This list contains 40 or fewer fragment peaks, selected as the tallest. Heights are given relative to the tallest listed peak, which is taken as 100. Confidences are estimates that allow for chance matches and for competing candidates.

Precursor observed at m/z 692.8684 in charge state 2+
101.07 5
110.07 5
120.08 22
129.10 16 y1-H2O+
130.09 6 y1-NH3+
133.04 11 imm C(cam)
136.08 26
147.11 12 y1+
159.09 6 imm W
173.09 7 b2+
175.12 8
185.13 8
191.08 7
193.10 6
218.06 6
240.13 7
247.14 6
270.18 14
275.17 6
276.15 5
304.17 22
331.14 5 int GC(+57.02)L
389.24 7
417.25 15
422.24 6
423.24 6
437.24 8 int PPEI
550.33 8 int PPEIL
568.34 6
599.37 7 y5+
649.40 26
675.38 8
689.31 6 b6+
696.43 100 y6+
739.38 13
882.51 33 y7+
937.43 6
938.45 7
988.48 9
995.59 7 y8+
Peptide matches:
1. ATGC(+57.02)LWPPEILK	0.99
Modified residues: carbamidomethylation on C4 | Share of listed intensity explained: 47% | Backbone bonds with an ion: 6 of 11 | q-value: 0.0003 | Source protein: RING-type E3 ubiquitin transferase (NEMVEDRAFT_v1g244505, A7SDG7) | Residues: 392-403 | Organism: Nematostella vectensis | Neutral mass: 1383.722 Da | Residues whose order the peaks leave open: A1-T2, G3-C4, P8-L11

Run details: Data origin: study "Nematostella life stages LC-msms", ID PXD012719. This sample is of Nematostella vectensis origin. Proteins were subjected to digestion with trypsin. The instrument in this experiment was Q Exactive. Fragments with a clear isotope pattern were recalculated as singly charged ions.